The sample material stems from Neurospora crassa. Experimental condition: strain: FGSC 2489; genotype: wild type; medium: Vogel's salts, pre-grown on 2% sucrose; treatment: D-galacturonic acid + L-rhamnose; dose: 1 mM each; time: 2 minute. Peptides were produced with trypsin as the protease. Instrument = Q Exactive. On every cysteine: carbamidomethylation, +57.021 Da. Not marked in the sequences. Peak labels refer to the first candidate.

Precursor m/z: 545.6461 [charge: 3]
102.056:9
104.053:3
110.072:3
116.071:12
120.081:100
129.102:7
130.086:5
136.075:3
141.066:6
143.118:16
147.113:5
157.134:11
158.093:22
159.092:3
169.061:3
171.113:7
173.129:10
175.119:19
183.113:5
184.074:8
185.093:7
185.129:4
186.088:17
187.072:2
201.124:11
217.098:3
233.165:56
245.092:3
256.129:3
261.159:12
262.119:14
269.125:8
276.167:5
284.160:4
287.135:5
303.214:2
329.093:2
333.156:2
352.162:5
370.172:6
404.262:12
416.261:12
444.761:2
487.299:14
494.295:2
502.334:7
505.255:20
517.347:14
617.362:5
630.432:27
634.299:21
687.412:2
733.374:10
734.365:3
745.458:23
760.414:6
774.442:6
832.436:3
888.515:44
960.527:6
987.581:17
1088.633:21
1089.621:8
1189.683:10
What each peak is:
147.113,y1 +K
303.214,y2 +R
404.262,y3 +T
517.347,y4 +I
630.432,y5 +L
745.458,y6 +D
888.515,y7 +E(+14.02)
444.761,y7^2
987.581,y8 +V
494.295,y8^2
1088.633,y9 +T
1189.683,y10 +T
261.159,b2 +LF
129.102,y1-H2O
130.086,y1-NH3
233.165,a2
158.093,internal-NA-CO
173.129,internal-TV-CO
183.113,internal-TV-H2O
186.088,internal-NA
201.124,internal-TV
262.119,internal-FN
269.125,internal-NAT-H2O
287.135,internal-NAT
333.156,internal-FNA
120.081,immonium F
Top candidate: LFNATTVE(+14.02)DLITRK (confidence 90%)
Calculated monoisotopic mass: 1633.9039 Da
Intensity explained: 63%
Bond coverage: 11 of 13
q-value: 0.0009
Protein's organism: Neurospora crassa